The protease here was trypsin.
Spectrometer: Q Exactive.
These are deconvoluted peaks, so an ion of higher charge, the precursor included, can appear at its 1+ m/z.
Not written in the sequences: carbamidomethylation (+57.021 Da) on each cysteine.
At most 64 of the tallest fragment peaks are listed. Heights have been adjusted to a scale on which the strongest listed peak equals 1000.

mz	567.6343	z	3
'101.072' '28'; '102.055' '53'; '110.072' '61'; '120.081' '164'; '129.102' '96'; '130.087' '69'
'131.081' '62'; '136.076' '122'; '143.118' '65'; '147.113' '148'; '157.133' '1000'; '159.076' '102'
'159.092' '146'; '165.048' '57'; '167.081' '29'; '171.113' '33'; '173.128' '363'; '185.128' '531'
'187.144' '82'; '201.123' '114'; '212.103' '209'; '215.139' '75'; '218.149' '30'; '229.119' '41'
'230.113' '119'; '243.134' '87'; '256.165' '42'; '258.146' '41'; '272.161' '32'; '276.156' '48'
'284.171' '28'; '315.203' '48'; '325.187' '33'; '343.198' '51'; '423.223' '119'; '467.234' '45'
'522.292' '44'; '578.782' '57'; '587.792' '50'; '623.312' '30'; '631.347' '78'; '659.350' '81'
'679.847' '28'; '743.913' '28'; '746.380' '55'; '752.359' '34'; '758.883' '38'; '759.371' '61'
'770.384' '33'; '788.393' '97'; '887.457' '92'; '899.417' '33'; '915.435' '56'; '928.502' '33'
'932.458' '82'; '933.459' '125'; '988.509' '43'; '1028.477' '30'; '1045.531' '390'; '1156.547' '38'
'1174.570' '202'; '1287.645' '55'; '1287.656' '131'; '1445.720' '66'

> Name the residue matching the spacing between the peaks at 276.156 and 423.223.
The interval measures 147.067 and matches phenylalanine (F), residue mass 147.068.

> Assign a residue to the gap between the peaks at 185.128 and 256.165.
The gap is 71.037, which matches alanine (A), residue mass 71.037.

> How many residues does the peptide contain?
Peptide length = 16 residues.

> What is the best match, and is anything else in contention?
ALASALEGTVEHVFEK
Estimated probability: 0.99
Runners-up: nothing close

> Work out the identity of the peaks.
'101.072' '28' [unassigned]; '102.055' '53' [imm(E)]; '110.072' '61' [imm(H)]; '120.081' '164' [imm(F)]; '129.102' '96' [y(1)-H2O]; '130.087' '69' [y(1)-NH3]
'131.081' '62' [internal AS-CO]; '136.076' '122' [unassigned]; '143.118' '65' [unassigned]; '147.113' '148' [y(1)]; '157.133' '1000' [a(2)]; '159.076' '102' [internal AS]
'159.092' '146' [unassigned]; '165.048' '57' [unassigned]; '167.081' '29' [unassigned]; '171.113' '33' [unassigned]; '173.128' '363' [internal TV-CO]; '185.128' '531' [b(2)]
'187.144' '82' [unassigned]; '201.123' '114' [internal TV]; '212.103' '209' [internal ASA-H2O]; '215.139' '75' [internal LE-CO]; '218.149' '30' [unassigned]; '229.119' '41' [internal VE]
'230.113' '119' [internal ASA]; '243.134' '87' [internal LE]; '256.165' '42' [b(3)]; '258.146' '41' [y(2)-H2O]; '272.161' '32' [internal LAS]; '276.156' '48' [y(2)]
'284.171' '28' [unassigned]; '315.203' '48' [a(4)]; '325.187' '33' [b(4)-H2O]; '343.198' '51' [b(4)]; '423.223' '119' [y(3)]; '467.234' '45' [unassigned]
'522.292' '44' [y(4)]; '578.782' '57' [y(10)-H2O++]; '587.792' '50' [y(10)++]; '623.312' '30' [unassigned]; '631.347' '78' [unassigned]; '659.350' '81' [y(5)]
'679.847' '28' [y(12)++]; '743.913' '28' [unassigned]; '746.380' '55' [unassigned]; '752.359' '34' [unassigned]; '758.883' '38' [y(14)++]; '759.371' '61' [unassigned]
'770.384' '33' [y(6)-H2O]; '788.393' '97' [y(6)]; '887.457' '92' [y(7)]; '899.417' '33' [unassigned]; '915.435' '56' [unassigned]; '928.502' '33' [unassigned]
'932.458' '82' [unassigned]; '933.459' '125' [unassigned]; '988.509' '43' [y(8)]; '1028.477' '30' [unassigned]; '1045.531' '390' [y(9)]; '1156.547' '38' [unassigned]
'1174.570' '202' [y(10)]; '1287.645' '55' [unassigned]; '1287.656' '131' [y(11)]; '1445.720' '66' [y(13)]